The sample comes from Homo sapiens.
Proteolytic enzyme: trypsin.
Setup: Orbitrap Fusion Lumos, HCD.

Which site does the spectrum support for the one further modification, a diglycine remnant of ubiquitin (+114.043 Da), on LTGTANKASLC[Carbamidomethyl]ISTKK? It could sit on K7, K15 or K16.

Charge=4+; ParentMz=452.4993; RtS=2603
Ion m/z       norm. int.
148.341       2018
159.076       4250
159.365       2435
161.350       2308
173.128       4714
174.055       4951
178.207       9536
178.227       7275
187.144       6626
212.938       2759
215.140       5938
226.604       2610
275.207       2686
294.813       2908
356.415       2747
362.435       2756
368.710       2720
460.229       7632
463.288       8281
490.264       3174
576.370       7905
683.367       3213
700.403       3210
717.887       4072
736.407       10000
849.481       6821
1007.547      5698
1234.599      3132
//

What is seen for y4 at 463.288, y5 at 576.370 and y6 at 736.407 fits K7 and does not fit K15. With the modification on K7 there is a fit to y4 at 463.288, y5 at 576.370 and y6 at 736.407; with it on K16 there is not. Assigned site K7: LTGTANK[GG]ASLC[Carbamidomethyl]ISTKK.

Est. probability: 99%
Ions assigned: 275.207 y2 | 463.288 y4 | 576.370 y5 | 736.407 y6 | 368.710 y6(2+) | 849.481 y7 | 1007.547 y9 | 717.887 y12(2+) | 215.140 b2 | 187.144 a2 | 159.076 internal-TG